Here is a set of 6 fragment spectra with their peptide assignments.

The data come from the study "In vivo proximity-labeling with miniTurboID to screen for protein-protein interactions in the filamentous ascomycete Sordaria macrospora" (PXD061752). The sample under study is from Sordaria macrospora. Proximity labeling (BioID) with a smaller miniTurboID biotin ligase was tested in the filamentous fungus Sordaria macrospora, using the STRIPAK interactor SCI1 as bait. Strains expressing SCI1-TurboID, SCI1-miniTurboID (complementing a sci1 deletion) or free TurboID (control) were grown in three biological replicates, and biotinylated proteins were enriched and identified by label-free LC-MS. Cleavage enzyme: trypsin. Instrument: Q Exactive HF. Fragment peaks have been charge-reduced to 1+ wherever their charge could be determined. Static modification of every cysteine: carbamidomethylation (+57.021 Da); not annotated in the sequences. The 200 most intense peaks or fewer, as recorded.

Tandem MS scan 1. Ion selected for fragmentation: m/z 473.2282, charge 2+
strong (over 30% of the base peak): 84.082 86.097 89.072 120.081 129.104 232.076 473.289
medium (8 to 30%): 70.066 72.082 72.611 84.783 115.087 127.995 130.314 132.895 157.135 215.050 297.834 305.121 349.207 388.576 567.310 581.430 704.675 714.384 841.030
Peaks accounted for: 84.082 [imm K-17] | 120.081 [imm F] | 129.104 [y1-18] | 232.076 [b2] | 349.207 [y3] | 567.310 [y5] | 714.384 [y6]
Interpretation: ACFFATTK (fairly confident, 90%)
Error: -0.8 ppm | Explained intensity: 30% | Protein match: GOLD domain-containing protein (SMACR_02646, A0A8S9A4K4) | Location: 32-39

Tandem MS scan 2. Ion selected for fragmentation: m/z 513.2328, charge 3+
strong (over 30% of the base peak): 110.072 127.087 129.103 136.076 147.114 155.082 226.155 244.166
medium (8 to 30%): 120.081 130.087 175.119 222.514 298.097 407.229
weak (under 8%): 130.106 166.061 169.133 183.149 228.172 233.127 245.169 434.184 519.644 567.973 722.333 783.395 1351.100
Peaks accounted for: 110.072 [imm H] | 127.087 [a2] | 129.103 [y1-18] | 130.087 [y1-17] | 130.106 [y1-18 iso1] | 136.076 [imm Y] | 147.114 [y1] | 155.082 [b2] | 226.155 [y2-18] | 244.166 [y2] | 245.169 [y2 iso1] | 298.097 [int. HC] | 407.229 [y3] | 722.333 [y6]
Interpretation: GPIHCHNEADYPK (fairly confident, 90%)
Error: -0.9 ppm | Explained intensity: 87% | Protein match: Peptidase S8/S53 domain-containing protein (SMACR_00009, A0A8S8ZDY1) | Location: 1134-1146

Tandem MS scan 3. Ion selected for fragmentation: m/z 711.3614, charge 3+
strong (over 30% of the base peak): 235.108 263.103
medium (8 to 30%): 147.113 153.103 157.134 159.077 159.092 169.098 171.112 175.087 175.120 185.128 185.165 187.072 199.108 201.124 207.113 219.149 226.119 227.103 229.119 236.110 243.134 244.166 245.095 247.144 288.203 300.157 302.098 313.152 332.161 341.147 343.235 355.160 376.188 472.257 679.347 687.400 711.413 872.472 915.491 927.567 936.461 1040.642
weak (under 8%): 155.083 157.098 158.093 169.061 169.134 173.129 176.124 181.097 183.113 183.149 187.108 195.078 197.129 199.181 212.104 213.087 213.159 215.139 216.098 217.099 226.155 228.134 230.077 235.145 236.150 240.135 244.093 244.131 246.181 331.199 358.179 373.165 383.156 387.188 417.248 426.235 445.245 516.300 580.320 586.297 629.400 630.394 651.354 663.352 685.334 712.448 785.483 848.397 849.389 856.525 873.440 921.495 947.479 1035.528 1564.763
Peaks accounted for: 147.113 [y1] | 157.098 [y3-18^2] | 169.098 [b2] | 226.155 [y2-18] | 240.135 [b3] | 244.166 [y2] | 331.199 [y3] | 651.354 [a6] | 679.347 [b6] | 687.400 [y7] | 915.491 [y9]
Interpretation: APAYLYPTPENPMGTVVSPK (fairly confident, 90%)
Error: -1.7 ppm | Explained intensity: 12% | Protein match: O-acyltransferase (SMACR_04443, A0A8S9A111) | Location: 265-284

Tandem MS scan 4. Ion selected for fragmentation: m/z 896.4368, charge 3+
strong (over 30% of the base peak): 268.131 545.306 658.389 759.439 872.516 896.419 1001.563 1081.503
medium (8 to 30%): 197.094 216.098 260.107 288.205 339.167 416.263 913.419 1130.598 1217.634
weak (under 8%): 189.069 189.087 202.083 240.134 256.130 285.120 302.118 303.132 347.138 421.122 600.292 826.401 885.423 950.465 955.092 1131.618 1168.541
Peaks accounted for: 189.069 [b2] | 189.087 [int. ST] | 202.083 [int. NS] | 216.098 [int. TN] | 256.130 [int. ASP] | 260.107 [b3] | 285.120 [int. STN-18] | 288.205 [y2] | 303.132 [int. STN] | 347.138 [b4] | 416.263 [y3] | 545.306 [y4] | 600.292 [b6] | 658.389 [y5] | 759.439 [y6] | 826.401 [b8] | 872.516 [y7] | 885.423 [a9] | 913.419 [b9] | 1001.563 [y8] | 1081.503 [b11] | 1130.598 [y9] | 1168.541 [b12] | 1217.634 [y10]
Interpretation: MGASPRPESPASTNSSEELTIEQLR (confident, 99%)
Error: +0.6 ppm | Explained intensity: 80% | Protein match: Actin cytoskeleton-regulatory complex protein PAN1 (SMACR_05347, A0A8S8ZSI4) | Location: 650-674

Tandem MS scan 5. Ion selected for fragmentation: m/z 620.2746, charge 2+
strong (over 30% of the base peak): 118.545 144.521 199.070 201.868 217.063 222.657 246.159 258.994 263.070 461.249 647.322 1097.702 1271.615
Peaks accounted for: 199.070 [b2-64] | 246.159 [y2] | 263.070 [b2] | 461.249 [y4] | 647.322 [y5]
Interpretation: M[Oxidation]DTTQWSQAR (fairly confident, 90%)
Error: -0.3 ppm | Explained intensity: 47% | Protein match: Elongation factor 1-alpha (TEF, Q09069) | Location: 156-165

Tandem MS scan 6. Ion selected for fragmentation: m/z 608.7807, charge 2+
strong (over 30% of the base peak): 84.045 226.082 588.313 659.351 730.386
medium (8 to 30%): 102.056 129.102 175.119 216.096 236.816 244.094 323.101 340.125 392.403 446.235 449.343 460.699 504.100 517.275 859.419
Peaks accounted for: 84.045 [imm E-18] | 102.056 [a1] | 175.119 [y1] | 216.096 [a2] | 226.082 [b2-18] | 244.094 [b2] | 340.125 [b3-18] | 446.235 [y4] | 517.275 [y5] | 588.313 [y6] | 659.351 [y7] | 730.386 [y8]
Interpretation: ENNEAAAAAAER (confident, 99%)
Error: -0.9 ppm | Explained intensity: 77% | Protein match: FmHP protein (SMACR_07840, A0A8S8ZLP4) | Location: 278-289